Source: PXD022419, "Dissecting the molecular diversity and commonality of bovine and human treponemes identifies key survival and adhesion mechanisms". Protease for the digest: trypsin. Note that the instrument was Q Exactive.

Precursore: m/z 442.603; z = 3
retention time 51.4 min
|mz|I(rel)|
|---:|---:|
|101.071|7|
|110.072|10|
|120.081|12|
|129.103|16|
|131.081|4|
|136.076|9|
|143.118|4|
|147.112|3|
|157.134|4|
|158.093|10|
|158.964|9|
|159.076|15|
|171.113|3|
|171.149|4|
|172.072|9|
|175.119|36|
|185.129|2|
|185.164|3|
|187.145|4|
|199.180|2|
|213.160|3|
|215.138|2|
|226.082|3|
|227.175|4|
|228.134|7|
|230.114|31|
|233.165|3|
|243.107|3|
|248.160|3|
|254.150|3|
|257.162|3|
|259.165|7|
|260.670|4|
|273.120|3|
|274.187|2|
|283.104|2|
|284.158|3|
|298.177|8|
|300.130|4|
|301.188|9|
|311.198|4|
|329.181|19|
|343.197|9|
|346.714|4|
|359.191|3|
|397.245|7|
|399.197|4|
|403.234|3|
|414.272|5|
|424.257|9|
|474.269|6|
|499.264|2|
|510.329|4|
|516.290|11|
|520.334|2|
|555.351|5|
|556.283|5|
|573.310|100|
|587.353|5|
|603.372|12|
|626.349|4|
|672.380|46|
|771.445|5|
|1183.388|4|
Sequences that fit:
  TGAVLLVVGNQVR	confident
Chemical formula: C58H104N18O17
Cleavages seen: 9 of 12
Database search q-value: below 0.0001
Source protein: Uridine phosphorylase (udp, A0A0B7GXK4)
Precursor neutral mass: 1324.787 Da
Fragment ions: imm(Q) 101.071, a2 131.081, int AV-CO 143.118, y1-NH3 158.093, b2 159.076, int AV 171.113, int GN 172.072, y1 175.119, int VL-CO 185.164, int LL-CO 199.180, int VL 213.160, int LL 227.175, int QV 228.134, b3 230.114, int NQ 243.107, y2-NH3 257.162, y2 274.187, int GNQ 300.130, a4 301.188, b4 329.181, int VGNQ 399.197, b5-H2O 424.257, y4-NH3 499.264, y4 516.290, b6 555.351, y5-NH3 556.283, y5 573.310, y6 672.380, y7 771.445